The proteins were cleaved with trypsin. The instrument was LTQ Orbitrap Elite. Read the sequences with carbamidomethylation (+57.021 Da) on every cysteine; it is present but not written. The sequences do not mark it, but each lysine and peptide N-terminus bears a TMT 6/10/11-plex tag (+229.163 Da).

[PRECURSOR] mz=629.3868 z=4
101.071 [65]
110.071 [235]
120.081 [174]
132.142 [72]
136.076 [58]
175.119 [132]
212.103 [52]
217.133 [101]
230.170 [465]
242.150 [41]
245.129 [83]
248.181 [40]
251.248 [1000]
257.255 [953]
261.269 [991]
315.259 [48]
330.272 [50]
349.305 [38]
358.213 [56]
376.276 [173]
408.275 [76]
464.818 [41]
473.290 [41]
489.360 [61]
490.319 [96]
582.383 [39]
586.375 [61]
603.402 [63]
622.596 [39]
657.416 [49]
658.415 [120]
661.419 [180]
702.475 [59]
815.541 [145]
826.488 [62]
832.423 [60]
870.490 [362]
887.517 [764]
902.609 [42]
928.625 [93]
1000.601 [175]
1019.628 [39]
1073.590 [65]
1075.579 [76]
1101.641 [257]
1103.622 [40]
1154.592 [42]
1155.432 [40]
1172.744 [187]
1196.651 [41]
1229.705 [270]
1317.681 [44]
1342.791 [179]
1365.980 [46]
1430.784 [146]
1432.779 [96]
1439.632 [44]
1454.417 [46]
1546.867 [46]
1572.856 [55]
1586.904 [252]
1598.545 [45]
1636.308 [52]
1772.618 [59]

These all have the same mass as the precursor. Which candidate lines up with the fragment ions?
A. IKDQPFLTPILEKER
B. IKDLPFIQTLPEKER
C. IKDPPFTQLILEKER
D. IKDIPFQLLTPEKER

Answer: B

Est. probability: 99%
Labelled peaks: 175.12 = y1; 661.42 = y3; 887.52 = y5; 1000.60 = y6; 1101.64 = y7; 1229.71 = y8; 1342.79 = y9; 1586.90 = y11; 815.54 = b3; 408.28 = b3²⁺; 928.63 = b4; 464.82 = b4²⁺; 1172.74 = b6; 870.49 = y5-NH3; 315.26 = a1; 358.21 = int. LPF; 586.38 = int. KDL; 101.07 = imm(Q); 120.08 = imm(F); 230.17 = cleaved tag